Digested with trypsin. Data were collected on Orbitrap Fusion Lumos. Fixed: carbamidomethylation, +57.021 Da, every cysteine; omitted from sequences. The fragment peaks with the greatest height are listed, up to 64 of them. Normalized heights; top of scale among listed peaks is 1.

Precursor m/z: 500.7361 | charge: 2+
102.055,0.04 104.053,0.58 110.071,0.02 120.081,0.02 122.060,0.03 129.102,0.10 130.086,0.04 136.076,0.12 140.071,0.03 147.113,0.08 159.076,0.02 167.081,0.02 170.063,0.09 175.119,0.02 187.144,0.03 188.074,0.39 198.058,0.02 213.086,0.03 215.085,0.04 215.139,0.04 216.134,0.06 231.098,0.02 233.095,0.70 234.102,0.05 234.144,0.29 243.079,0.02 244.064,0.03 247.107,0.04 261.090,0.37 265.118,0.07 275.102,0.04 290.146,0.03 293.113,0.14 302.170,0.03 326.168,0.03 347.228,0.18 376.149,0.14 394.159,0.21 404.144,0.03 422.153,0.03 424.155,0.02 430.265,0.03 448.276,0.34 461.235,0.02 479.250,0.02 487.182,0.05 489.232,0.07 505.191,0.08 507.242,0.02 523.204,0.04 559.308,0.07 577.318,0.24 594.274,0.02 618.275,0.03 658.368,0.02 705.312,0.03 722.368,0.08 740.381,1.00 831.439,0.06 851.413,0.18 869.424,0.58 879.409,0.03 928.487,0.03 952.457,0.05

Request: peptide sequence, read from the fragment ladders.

In neutral form, the 2+ precursor at m/z 500.7361 has a mass of 999.458 Da.

y ions: C-terminus first, starting mass water plus a proton (19.018):
y1 147.113: +128.095 = K
y2 234.144: +87.031 = S
y3 347.228: +113.084 = L/I
y4 448.276: +101.048 = T
y5 577.318: +129.042 = E
y6 740.381: +163.063 = Y
y7 869.424: +129.043 = E
Last y -> MH+ (whole peptide): 131.04 = M

b ions, from the N-terminus, starting at a proton (1.007):
b2 261.090: +260.083 = possibly E + M (order not shown)
b3 424.155: +163.065 = Y

MEYETLSK, calculated mass 999.458 Da, is the peptide that was matched. The ladders do not distinguish L from I.

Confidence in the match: 99%
Fragment ions: 147.113 [y1+], 234.144 [y2+], 347.228 [y3+], 448.276 [y4+], 577.318 [y5+], 740.381 [y6+], 869.424 [y7+], 261.090 [b2+], 424.155 [b3+], 129.102 [y1-H2O+], 130.086 [y1-NH3+], 216.134 [y2-H2O+], 430.265 [y4-H2O+], 559.308 [y5-H2O+], 722.368 [y6-H2O+], 851.413 [y7-H2O+], 243.079 [b2-H2O+], 233.095 [a2+], 187.144 [internal-TL-CO], 213.086 [internal-ET-H2O], 215.139 [internal-TL], 231.098 [internal-ET], 265.118 [internal-EY-CO], 275.102 [internal-EY-H2O], 293.113 [internal-EY], 302.170 [internal-TLS], 376.149 [internal-YET-H2O], 394.159 [internal-YET], 404.144 [internal-EYE-H2O], 422.153 [internal-EYE], 507.242 [internal-YETL], 523.204 [internal-EYET], 102.055 [immonium E], 104.053 [immonium M], 136.076 [immonium Y]